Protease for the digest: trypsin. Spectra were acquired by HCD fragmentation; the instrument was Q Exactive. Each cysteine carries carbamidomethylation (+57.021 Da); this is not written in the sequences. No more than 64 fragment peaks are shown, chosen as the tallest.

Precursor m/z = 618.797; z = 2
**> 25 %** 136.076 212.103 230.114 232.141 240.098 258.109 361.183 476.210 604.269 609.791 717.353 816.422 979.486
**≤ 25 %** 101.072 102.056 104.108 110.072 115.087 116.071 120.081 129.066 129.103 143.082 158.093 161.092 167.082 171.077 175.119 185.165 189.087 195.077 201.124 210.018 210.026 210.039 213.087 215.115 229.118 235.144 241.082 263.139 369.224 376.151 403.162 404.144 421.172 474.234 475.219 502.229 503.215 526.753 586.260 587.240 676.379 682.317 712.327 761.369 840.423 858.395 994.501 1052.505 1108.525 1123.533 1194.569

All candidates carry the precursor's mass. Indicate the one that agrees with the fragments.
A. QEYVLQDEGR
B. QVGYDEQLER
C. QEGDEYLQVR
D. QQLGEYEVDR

QEYVLQDEGR, listed as A.

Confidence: confident
Marked peaks: 717.35 [y6], 136.08 [immonium Y], 979.49 [y8], 361.18 [y3], 240.10 [b2-H2O], 604.27 [y5], 816.42 [y7], 232.14 [y2], 230.11 [a2], 609.79 [precursor-H2O^2+], 258.11 [b2], 476.21 [y4], 404.14 [b3-NH3], 235.14 [internal YV-CO], 175.12 [y1], 403.16 [b3-H2O], 502.23 [b4-H2O], 421.17 [b3], 241.08 [b2-NH3], 101.07 [a1], 158.09 [y1-NH3], 587.24 [y5-NH3], 503.22 [b4-NH3], 1108.53 [y9], 263.14 [internal YV], 586.26 [y5-H2O], 215.12 [y2-NH3], 102.06 [immonium E], 858.40 [b7-H2O]